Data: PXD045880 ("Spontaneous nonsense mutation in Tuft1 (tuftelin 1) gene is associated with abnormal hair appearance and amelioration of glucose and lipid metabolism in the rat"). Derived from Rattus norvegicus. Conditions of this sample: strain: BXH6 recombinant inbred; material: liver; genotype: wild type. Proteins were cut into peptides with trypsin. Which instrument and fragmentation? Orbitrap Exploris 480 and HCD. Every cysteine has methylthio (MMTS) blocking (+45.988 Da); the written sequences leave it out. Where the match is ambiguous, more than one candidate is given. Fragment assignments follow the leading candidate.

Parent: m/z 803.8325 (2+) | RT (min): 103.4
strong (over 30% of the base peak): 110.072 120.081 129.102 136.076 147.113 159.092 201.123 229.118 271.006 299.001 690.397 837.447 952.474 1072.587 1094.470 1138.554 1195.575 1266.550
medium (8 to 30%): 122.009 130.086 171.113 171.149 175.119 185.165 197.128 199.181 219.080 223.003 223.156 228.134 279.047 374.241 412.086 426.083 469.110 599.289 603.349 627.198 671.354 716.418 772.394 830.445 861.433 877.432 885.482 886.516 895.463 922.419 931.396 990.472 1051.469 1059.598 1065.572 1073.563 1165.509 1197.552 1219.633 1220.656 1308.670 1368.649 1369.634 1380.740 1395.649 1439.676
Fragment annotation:
147.11,y1 +K
374.24,y3 +QV
603.35,y5 +TQ
837.45,y7 +FS
952.47,y8 +D
1138.55,y9 +W
1195.58,y10 +G
1308.67,y11 +L
299.00,b2 +CC
412.09,b3 +L
469.11,b4 +G
129.10,y1-H2O
130.09,y1-NH3
122.01,a1
271.01,a2
120.08,immonium F
159.09,immonium W
Assignment: CCLGWDFSTQQVK, probability 99%
PTMs: only the fixed ones | Formula: C68H103N17O20S4 | Calculated mass: 1605.6448 Da | Error: +3.5 ppm | Bonds covered: 8 of 12 | Protein match: Xylulose kinase (Xylb, Q3MIF4) | Residues: 9-21 | Measured neutral mass: 1605.650 Da | Residues whose order the peaks leave open: F7-S8, T9-Q10, Q11-V12